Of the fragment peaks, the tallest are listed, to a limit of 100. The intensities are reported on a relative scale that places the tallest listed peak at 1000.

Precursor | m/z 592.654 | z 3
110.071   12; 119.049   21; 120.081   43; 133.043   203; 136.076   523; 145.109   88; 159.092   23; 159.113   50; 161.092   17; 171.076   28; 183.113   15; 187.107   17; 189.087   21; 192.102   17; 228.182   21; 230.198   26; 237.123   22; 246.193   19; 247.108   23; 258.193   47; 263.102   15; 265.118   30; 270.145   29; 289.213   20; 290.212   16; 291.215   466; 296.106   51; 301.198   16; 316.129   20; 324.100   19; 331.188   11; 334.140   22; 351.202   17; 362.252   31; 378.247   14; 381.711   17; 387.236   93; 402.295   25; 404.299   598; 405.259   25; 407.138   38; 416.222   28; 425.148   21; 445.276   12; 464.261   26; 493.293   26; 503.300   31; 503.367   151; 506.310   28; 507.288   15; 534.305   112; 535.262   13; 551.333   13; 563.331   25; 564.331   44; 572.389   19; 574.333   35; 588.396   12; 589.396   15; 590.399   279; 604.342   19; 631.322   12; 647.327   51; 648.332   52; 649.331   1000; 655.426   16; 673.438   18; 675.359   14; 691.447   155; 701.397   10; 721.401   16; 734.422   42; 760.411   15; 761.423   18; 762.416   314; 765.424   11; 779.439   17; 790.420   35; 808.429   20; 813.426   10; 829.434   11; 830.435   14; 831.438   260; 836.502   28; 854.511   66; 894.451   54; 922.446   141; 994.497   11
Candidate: [iTRAQ4plex]-IEFDIC[Carbamidomethyl]YTSVLK[iTRAQ4plex], 99%
Modifications: an iTRAQ 4-plex tag on the N-terminus, carbamidomethylation on C6 and an iTRAQ 4-plex tag on K12
Molecular formula: C76[13C]6H130N16[15N]2O23S
Backbone bonds with an ion: 11 of 11
Protein: Phosphoglycerate mutase 2 (Pgam2, O70250)
Observed mass: 1774.940 Da
Order not fixed by the main ion series: none
Fragment matches: 291.215: y1, 404.299: y2, 503.367: y3, 590.399: y4, 691.447: y5, 854.511: y6, 258.193: b1, 387.236: b2, 534.305: b3, 649.331: b4, 762.416: b5, 922.446: b6, 572.389: y4-H2O, 673.438: y5-H2O, 836.502: y6-H2O, 631.322: b4-H2O, 230.198: a1, 506.310: a3, 734.422: a5, 894.451: a6, 159.113: SV-CO internal, 161.092: TS-CO internal, 171.076: TS-H2O internal, 187.107: SV internal, 189.087: TS internal, 237.123: YT-CO internal, 247.108: YT-H2O internal, 263.102: FD internal, 265.118: YT internal, 296.106: C[Carbamidomethyl]Y-CO internal, 324.100: C[Carbamidomethyl]Y internal, 407.138: C[Carbamidomethyl]YT-H2O internal, 425.148: C[Carbamidomethyl]YT internal, 120.081: imm F, 133.043: imm C(cam), 136.076: imm Y, 145.109: tag ion

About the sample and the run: Source organism: Mus musculus. Conditions of this sample: material: sperm; itraq mix: Cmtm4 knockout and wild type. Cleaved with trypsin. MS used: Q Exactive.